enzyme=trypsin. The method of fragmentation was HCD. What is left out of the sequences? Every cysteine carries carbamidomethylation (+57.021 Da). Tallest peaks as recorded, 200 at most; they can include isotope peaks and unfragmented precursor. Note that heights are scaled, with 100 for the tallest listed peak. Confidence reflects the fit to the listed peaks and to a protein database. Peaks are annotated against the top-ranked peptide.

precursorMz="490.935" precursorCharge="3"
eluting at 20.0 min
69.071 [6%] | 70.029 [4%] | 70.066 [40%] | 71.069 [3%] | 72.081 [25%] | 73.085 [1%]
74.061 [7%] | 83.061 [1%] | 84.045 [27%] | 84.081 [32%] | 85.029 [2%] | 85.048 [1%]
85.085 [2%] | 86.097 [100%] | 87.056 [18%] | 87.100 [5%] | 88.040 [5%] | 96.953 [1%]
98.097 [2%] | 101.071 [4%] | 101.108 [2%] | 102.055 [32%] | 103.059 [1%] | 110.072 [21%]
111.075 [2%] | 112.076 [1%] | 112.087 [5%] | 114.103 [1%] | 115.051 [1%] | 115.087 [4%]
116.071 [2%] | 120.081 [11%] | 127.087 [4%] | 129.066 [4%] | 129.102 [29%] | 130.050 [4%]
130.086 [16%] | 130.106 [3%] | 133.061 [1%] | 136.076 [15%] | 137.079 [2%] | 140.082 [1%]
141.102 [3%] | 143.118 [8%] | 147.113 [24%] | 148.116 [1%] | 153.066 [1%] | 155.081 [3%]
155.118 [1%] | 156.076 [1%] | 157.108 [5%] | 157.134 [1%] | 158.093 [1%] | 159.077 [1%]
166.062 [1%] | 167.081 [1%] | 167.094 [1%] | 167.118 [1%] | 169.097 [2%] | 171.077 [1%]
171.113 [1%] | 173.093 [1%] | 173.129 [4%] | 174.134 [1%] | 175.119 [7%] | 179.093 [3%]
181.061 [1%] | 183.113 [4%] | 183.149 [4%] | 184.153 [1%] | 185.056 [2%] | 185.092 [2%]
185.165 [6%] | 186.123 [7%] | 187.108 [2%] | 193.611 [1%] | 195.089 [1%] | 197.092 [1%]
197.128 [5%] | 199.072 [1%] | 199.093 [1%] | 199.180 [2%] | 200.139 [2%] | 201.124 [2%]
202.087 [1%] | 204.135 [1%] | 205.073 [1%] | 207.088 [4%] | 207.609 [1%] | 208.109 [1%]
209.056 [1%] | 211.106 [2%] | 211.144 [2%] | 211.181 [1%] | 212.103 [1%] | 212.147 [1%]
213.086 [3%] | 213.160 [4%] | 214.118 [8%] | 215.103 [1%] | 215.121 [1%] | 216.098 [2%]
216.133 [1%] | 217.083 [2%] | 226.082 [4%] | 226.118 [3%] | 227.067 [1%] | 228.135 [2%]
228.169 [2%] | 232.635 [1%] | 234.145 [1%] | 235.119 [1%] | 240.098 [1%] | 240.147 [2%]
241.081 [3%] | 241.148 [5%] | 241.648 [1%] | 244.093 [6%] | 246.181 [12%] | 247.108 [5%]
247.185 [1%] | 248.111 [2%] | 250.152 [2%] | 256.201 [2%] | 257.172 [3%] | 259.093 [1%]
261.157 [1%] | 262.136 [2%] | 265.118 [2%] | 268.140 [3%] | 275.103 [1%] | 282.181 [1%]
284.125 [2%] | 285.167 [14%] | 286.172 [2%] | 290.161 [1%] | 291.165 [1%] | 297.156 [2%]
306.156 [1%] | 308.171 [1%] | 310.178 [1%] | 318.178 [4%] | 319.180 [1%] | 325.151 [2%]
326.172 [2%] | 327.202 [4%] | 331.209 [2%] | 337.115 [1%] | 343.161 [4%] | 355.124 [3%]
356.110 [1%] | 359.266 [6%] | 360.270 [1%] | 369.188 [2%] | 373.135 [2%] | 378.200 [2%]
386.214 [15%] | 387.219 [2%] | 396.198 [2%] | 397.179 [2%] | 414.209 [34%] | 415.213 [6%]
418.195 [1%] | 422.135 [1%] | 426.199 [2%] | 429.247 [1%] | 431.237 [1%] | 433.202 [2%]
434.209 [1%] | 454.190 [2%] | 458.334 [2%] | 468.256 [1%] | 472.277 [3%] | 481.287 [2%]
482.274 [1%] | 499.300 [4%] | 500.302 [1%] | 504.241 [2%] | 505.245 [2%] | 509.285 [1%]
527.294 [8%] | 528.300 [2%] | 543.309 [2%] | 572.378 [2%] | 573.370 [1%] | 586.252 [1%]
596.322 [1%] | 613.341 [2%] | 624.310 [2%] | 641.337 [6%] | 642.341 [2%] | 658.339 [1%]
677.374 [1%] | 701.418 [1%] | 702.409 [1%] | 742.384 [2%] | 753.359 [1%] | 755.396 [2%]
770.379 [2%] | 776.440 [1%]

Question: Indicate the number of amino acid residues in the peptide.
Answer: 12 residues.

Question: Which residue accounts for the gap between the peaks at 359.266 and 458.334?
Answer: The difference is 99.068, which corresponds to valine (V), residue mass 99.068.

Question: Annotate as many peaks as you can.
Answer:
y1 +K	147.113
y1(2+)	74.061
y2 +V	246.181
y3 +I	359.266
y4 +V	458.334
y5 +N	572.378
y6 +E	701.418
b2 +RQ	285.167
b3 +E	414.209
b3(2+)	207.609
b4 +I	527.294
b5 +N	641.337
b6 +E	770.379
y1-H2O	129.102
y1-NH3	130.086
y2-H2O	228.169
b2-NH3	268.140
b3-H2O	396.198
b3-NH3	397.179
b3-NH3(2+)	199.093
b4-H2O	509.285
b5-NH3	624.310
b6-NH3	753.359
a2	257.172
a3	386.214
a4	499.300
a5	613.341
a6	742.384
int ENV-H2O	325.151
int NVI	327.202
int ENV	343.161
int NEE-H2O	355.124
int NEE	373.135
immonium V	72.081
immonium E-H2O	84.045
immonium K-NH3	84.081
immonium L/I	86.097
immonium N	87.056
immonium Q	101.071
immonium K	101.108
immonium E	102.055
immonium R-NH3	112.087
immonium V M+1	73.085
immonium E-H2O M+1	85.048
immonium K-NH3 M+1	85.085
immonium L/I M+1	87.100
immonium E M+1	103.059
y1-H2O M+1	130.106
y1 M+1	148.116
y2 M+1	247.185
b2 M+1	286.172
y3 M+1	360.270
a3 M+1	387.219
b3 M+1	415.213
a4 M+1	500.302
b4 M+1	528.300
b5 M+1	642.341

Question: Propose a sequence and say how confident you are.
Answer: RQEINEENVIVK
Certainty: secure
Other possibilities: nothing close

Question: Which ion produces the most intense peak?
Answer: The signal at m/z 86.097 is annotated immonium L/I: the immonium ion of leucine or isoleucine.

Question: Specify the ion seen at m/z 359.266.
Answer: The ion observed at m/z 359.266 is y3. It represents the last 3 residues (IVK), charge 1+.